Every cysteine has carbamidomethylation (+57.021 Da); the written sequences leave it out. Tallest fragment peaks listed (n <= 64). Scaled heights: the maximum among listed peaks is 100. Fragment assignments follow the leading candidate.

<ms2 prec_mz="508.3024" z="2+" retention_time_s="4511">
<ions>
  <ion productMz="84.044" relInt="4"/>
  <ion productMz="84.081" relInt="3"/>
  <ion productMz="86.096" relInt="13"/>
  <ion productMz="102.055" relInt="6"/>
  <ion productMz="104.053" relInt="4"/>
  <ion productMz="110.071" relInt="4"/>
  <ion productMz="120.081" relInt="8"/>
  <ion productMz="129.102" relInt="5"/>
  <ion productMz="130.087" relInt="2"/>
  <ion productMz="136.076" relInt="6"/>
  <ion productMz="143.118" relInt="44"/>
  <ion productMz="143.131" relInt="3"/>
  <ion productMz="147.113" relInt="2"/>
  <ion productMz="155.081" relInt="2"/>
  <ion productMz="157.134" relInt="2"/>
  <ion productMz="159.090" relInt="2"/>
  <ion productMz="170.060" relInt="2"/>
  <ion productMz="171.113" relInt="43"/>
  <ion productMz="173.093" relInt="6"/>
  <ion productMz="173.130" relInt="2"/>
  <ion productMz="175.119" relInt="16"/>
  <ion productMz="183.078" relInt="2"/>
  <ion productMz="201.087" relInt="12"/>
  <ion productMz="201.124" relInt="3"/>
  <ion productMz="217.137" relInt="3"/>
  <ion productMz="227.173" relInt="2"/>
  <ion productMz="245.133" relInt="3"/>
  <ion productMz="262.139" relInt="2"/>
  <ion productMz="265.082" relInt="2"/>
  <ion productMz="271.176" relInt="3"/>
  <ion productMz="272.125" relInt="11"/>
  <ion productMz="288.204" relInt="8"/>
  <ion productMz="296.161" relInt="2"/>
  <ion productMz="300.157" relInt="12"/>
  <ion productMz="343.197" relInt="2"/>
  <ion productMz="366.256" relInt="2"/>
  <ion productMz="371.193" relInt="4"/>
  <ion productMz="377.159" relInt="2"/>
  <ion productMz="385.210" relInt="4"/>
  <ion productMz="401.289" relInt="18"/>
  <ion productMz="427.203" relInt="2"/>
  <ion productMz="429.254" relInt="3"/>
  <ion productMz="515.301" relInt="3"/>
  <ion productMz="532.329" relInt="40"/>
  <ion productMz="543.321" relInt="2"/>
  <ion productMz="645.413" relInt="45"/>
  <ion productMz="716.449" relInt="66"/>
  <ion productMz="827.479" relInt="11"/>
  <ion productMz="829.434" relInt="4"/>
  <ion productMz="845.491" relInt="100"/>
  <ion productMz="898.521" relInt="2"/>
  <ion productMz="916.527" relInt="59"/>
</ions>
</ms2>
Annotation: 175.119: y1, 288.204: y2, 401.289: y3, 532.329: y4, 645.413: y5, 716.449: y6, 845.491: y7, 916.527: y8, 171.113: b2, 300.157: b3, 371.193: b4, 271.176: y2-17, 515.301: y4-17, 827.479: y7-18, 898.521: y8-18, 143.118: a2, 343.197: a4, 173.093: int(AE-28), 183.078: int(AE-18), 201.087: int(AE), 217.137: int(LM-28), 245.133: int(LM), 272.125: int(AEA), 385.210: int(AEAL), 429.254: int(ALML), 84.044: Imm-E-18, 86.096: Imm-L/I, 102.055: Imm-E, 104.053: Imm-M
Call: VAEALMLLR - 0.99
Theoretical neutral mass: 1014.5896 Da
Intensity explained: 89%
Bond coverage: 8 of 8
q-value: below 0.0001
Observed mass: 1014.590 Da

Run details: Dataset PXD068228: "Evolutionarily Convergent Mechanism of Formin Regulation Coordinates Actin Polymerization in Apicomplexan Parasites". Sample source (organism): Toxoplasma gondii ME49. Conditions of this sample: strain: ME49; extract: in-gel tryptic digest. The protease here was trypsin. Measured on Orbitrap Eclipse.